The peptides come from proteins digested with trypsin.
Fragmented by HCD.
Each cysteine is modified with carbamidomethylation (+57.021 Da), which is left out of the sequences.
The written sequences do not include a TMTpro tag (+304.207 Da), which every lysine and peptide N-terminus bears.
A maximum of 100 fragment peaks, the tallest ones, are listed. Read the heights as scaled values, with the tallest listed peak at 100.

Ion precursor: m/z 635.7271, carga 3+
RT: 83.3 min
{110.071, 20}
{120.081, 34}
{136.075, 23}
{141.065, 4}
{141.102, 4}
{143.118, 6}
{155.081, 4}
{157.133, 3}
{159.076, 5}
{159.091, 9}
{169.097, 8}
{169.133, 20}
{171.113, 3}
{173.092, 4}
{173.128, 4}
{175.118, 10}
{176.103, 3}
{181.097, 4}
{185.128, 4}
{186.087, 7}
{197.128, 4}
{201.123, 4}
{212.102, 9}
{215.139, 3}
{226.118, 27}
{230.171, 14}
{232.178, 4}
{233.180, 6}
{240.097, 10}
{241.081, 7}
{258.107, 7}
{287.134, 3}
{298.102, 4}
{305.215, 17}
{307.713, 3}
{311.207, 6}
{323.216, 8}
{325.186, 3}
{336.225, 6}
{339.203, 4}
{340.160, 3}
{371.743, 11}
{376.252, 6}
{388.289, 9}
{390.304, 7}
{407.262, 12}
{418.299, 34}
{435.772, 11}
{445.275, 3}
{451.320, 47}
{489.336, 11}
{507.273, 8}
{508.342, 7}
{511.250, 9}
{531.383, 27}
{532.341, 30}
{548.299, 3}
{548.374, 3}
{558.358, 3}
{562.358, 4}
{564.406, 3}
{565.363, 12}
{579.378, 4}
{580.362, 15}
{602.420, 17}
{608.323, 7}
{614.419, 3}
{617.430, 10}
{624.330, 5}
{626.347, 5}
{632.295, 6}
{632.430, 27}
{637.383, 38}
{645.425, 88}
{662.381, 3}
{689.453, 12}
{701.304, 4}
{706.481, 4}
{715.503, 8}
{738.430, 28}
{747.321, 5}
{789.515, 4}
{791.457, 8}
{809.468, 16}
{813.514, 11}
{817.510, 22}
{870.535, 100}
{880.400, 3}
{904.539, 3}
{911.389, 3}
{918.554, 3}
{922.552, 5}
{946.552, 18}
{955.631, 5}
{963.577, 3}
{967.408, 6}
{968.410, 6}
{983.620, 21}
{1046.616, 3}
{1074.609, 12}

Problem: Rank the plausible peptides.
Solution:
1. INLPAGILATGEK	high, 99%

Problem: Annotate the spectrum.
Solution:
mz,ion
870.535,b6
645.425,b3
451.320,y1
637.383,y3
418.299,b1
532.341,b2
738.430,y4
226.118,int. PAG
983.620,b7
305.215,cleaved tag
809.468,y5
580.362,y2
813.514,b5
617.430,a3
791.457,y5-H2O
169.097,int. PA
390.304,a1
143.118,int. GI-CO
955.631,a7
159.076,int. TG
922.552,y6
339.203,int. LPAG
141.102,int. PA-CO
155.081,int. AT-H2O
185.128,int. LA
173.092,int. AT
141.065,int. TG-H2O
157.133,int. LA-CO
171.113,int. GI
904.539,y6-H2O
325.186,int. NLP

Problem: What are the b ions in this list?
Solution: b1, b2, b3, b5, b6 and b7.